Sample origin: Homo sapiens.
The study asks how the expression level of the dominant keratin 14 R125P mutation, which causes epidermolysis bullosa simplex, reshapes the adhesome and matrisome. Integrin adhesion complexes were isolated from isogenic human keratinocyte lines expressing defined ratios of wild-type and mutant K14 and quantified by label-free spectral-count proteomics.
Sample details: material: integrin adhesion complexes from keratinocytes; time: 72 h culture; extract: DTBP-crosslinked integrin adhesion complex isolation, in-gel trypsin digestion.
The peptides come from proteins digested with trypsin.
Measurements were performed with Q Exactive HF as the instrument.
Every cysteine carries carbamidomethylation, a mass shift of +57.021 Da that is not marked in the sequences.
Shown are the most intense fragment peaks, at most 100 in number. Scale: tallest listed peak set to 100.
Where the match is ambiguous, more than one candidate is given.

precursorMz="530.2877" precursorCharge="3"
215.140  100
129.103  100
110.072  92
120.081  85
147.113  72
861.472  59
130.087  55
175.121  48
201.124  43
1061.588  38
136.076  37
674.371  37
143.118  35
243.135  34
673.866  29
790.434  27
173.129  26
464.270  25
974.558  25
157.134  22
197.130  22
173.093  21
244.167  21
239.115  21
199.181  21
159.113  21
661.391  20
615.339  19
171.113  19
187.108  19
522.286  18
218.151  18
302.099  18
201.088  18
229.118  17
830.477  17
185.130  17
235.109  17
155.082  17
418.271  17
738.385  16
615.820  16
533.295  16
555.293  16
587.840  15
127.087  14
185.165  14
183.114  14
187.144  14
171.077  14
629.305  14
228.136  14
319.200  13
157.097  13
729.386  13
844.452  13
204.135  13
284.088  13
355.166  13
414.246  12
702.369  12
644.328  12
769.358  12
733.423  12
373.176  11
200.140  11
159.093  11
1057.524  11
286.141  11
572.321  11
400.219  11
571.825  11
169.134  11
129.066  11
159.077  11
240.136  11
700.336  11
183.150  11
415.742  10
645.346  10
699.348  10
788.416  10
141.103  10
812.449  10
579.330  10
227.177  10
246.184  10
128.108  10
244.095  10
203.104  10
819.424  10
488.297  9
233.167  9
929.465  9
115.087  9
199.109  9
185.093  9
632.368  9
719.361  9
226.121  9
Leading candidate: LEGDLSLAEKDVTAK (0.99)
Mods: none; Chemical formula: C68H117N17O26; Calculated monoisotopic mass: 1587.8356 Da; Error: +3.6 ppm; Matched intensity: 41%; Bond coverage: 13 of 14
Assignments: a2 (215.140); y1-H2O (129.103); y1 (147.113); y8 (861.472); y1-NH3 (130.087); y2-NH3 (201.124); y10 (1061.588); y13^2+ isotope (674.371); b2 (243.135); y13^2+ (673.866); y7 (790.434); y9 (974.558); y6 (661.391); y2 (218.151); internal EGD (302.099); y4 (418.271); y14^2+ (738.385); y5 (533.295); y11^2+ (587.840); y3 (319.200); y14-H2O^2+ (729.386); y8-NH3 (844.452); internal EGD-H2O (284.088); internal EKD (373.176); y2-H2O (200.140); internal GDL (286.141); y11-NH3^2+ (579.330)